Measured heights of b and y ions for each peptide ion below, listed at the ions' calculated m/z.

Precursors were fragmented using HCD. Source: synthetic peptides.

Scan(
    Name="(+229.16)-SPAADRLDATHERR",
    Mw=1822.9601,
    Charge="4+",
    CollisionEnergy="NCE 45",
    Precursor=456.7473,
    productMz=[166.1137,175.1190,299.1644,317.2022,331.2201,349.6883,385.2068,414.2323,442.7203,460.2627,485.2921,499.2623,503.2623,528.2878,556.3292,563.8063,614.3302,671.3562],
    h=[21,100,5,94,8,5,37,10,10,5,45,5,13,55,17,11,8,17],
    annotation=["y2²⁺","y1","y4²⁺","b1","y2","y5²⁺","y6²⁺","b6²⁺","y7²⁺","y3","b3","y8²⁺","y13³⁺","b8²⁺","b4","b9²⁺","b10²⁺","b5"]
)

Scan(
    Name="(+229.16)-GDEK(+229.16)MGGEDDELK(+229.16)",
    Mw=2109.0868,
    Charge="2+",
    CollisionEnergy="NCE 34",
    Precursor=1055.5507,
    productMz=[376.2757,402.2186,489.3598,531.2612,618.4024,689.3397,733.4293,746.8531,790.4237,811.3745,848.4563,854.9450,867.9164,888.5191,912.4585,977.4989,1019.5596,1034.5204,1076.5811,1091.5417,1222.5823,1262.6451,1377.6720,1492.6990,1621.7416,1734.8257],
    h=[100,56,47,17,94,15,65,38,41,22,18,93,10,32,6,34,25,10,14,36,16,13,28,29,6,6],
    annotation=["y1","b2","y2","b3","y3","b9²⁺","y4","b10²⁺","y10²⁺","b11²⁺","y5","y11²⁺","b12²⁺","b4","y12²⁺","y6","b5","y7","b6","y8","y9","b8","b9","b10","b11","b12"]
)

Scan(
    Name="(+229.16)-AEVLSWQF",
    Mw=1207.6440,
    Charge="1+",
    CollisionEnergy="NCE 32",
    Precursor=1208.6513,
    productMz=[294.1448,301.2073,430.2499,480.2242,529.3184,642.4024,729.4344,915.5137,1043.5723],
    h=[3,12,75,1,96,100,94,21,33],
    annotation=["y2","b1","b2","y3","b3","b4","b5","b6","b7"]
)

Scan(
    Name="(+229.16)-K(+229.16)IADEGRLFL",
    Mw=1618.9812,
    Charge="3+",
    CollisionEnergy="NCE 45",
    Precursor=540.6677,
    productMz=[132.1019,279.1703,294.2177,350.7597,386.2783,443.7917,508.3130,536.8238,587.4281,605.3770,734.4196,849.4465,886.5762,920.4836,1033.5676],
    h=[10,18,31,15,18,100,30,25,8,26,49,11,6,18,8],
    annotation=["y1","y2","b1²⁺","b2²⁺","b3²⁺","b4²⁺","b5²⁺","b6²⁺","b1","y5","y6","y7","b4","y8","y9"]
)

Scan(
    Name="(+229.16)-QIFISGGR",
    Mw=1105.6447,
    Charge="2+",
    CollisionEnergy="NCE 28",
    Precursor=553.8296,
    productMz=[175.1190,232.1404,289.1619,358.2288,376.1939,471.3128,489.2780,618.3813,636.3464,731.4653,749.4304,818.4974,875.5188,932.5403],
    h=[61,5,11,97,22,68,21,100,56,62,79,38,17,37],
    annotation=["y1","y2","y3","b1","y4","b2","y5","b3","y6","b4","y7","b5","b6","b7"]
)

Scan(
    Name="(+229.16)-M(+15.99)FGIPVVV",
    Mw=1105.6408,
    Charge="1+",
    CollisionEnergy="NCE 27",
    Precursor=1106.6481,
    productMz=[217.1547,377.2056,413.2758,524.2740,581.2955,694.3796,791.4323,890.5007,989.5692],
    h=[1,12,8,6,15,100,1,9,4],
    annotation=["y2","b1","y4","b2","b3","b4","b5","b6","b7"]
)